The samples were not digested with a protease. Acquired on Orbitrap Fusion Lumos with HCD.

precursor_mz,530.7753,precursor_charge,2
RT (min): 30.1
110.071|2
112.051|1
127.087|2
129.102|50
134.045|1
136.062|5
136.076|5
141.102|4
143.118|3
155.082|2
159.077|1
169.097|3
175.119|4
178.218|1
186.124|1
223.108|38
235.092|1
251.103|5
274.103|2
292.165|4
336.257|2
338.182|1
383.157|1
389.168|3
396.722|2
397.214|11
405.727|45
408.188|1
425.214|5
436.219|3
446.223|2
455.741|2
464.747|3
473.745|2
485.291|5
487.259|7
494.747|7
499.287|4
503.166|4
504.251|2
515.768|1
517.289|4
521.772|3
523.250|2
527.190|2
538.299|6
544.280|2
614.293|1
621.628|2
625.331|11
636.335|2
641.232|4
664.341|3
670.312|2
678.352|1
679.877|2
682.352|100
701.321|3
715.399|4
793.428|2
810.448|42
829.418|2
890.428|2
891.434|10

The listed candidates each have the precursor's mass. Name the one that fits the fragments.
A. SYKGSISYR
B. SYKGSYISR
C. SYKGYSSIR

Candidate A: SYKGSISYR.

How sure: very high, 99%
Matched peaks: 136.076 imm. Y | 175.119 y1 | 186.124 internal KG | 223.108 a2 | 251.103 b2 | 292.165 internal YK | 338.182 y2 | 396.722 y7-H2O^2 | 397.214 y7-NH3^2 | 405.727 y7^2 | 408.188 y3-NH3 | 425.214 y3 | 436.219 b4 | 487.259 y8^2 | 521.772 precursor-H2O^2 | 523.250 b5 | 538.299 y4 | 625.331 y5 | 636.335 b6 | 664.341 y6-H2O | 682.352 y6 | 793.428 y7-NH3 | 810.448 y7